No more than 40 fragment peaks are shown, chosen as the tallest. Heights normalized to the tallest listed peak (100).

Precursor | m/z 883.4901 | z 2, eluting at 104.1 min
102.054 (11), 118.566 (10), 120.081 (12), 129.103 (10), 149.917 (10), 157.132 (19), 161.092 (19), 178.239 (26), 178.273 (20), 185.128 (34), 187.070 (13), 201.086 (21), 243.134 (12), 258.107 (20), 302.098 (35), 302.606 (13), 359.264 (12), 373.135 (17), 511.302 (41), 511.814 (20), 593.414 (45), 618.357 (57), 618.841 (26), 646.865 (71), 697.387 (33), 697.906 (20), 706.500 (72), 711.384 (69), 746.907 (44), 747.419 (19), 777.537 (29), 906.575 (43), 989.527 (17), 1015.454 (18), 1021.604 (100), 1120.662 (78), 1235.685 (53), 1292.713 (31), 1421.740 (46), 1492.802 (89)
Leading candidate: RPLLIIAEDVDGEALAA (prob. 99%)
Formula: C78H132N20O26
Precursor error: +2.0 ppm
Explained intensity: 79%
Bonds covered: 11 of 16
Precursor neutral mass: 1764.966 Da
Cleavage: one end was not made by the enzyme
Residues whose order the peaks leave open: R1-I5
Ion assignments: immonium E = 102.054, internal IA-CO = 157.132, y2 = 161.092, internal IA = 185.128, internal GE = 187.070, internal AE = 201.086, internal GEA = 258.107, internal DGE = 302.098, internal DGEA = 373.135, b9++ = 511.302, b5 = 593.414, b11++ = 618.357, b12++ = 646.865, b6 = 706.500, b13++ = 711.384, b14++ = 746.907, b7 = 777.537, b8 = 906.575, b9 = 1021.604, b10 = 1120.662, b11 = 1235.685, b12 = 1292.713, b13 = 1421.740, b14 = 1492.802

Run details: The sample: organism: Saccharomyces cerevisiae. The protein sample was treated with trypsin for digestion. The fragmentation method was HCD.